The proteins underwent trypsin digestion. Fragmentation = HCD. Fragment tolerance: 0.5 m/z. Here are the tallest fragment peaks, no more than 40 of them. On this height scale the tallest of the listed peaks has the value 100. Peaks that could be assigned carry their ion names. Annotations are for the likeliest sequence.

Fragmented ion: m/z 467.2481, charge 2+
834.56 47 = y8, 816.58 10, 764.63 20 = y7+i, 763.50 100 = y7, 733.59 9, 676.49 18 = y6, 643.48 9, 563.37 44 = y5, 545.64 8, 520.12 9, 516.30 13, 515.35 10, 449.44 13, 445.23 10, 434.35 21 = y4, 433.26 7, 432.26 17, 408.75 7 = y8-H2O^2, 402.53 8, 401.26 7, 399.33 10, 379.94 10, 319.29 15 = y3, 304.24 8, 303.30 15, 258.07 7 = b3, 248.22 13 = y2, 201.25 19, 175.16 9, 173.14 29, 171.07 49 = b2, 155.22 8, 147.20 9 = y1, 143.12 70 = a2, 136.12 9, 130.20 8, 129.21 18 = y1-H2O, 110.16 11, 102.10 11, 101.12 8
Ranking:
  VASIEDATK	near certain, 99%
Modified residues: none
Formula: C39H68N10O16
Calculated monoisotopic mass: 932.4815 Da
Precursor error: +0.2 ppm
Share of listed intensity explained: 61%
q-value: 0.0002
Source protein: Ketol-acid reductoisomerase (NADP(+)) (ilvC, Q9RU74)